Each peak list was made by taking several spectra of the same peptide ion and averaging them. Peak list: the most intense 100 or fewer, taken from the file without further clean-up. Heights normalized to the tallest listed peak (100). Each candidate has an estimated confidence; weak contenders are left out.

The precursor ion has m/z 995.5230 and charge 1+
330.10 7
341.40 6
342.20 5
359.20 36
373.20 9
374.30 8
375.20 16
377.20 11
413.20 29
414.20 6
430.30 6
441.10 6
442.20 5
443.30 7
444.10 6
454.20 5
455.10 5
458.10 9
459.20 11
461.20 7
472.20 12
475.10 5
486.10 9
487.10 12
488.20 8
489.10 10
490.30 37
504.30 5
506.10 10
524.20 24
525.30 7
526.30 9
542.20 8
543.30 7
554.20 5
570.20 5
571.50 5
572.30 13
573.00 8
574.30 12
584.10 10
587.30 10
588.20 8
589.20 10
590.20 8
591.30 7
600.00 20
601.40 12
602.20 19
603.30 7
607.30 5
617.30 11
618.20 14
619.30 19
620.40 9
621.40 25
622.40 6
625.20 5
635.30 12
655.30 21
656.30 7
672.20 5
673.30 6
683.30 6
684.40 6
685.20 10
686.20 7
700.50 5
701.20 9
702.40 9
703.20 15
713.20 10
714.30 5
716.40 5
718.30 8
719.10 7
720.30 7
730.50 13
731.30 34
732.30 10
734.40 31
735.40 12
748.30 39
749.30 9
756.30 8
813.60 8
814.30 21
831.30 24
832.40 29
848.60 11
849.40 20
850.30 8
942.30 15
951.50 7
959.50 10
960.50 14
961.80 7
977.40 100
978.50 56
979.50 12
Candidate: FNLMLETK
Est. probability: 99%
PTMs: none
Calculated mass: 994.5158 Da
Backbone bonds with an ion: 6 of 7
Taxon: Escherichia coli
Ion assignments: 377.20: y3, 490.30: y4, 621.40: y5, 734.40: y6, 375.20: b3, 619.30: b5, 748.30: b6, 849.40: b7, 359.20: y3-H2O, 601.40: b5-H2O, 731.30: b6-NH3, 831.30: b7-H2O, 977.40: parent-H2O, 620.40: b5 isotope, 622.40: y5 isotope, 732.30: b6-NH3 isotope, 735.40: y6 isotope, 749.30: b6 isotope, 850.30: b7 isotope

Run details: The sample was obtained from Escherichia coli. Ions fragmented via CID. Fragments were measured at unit resolution, so match them within 0.5 m/z.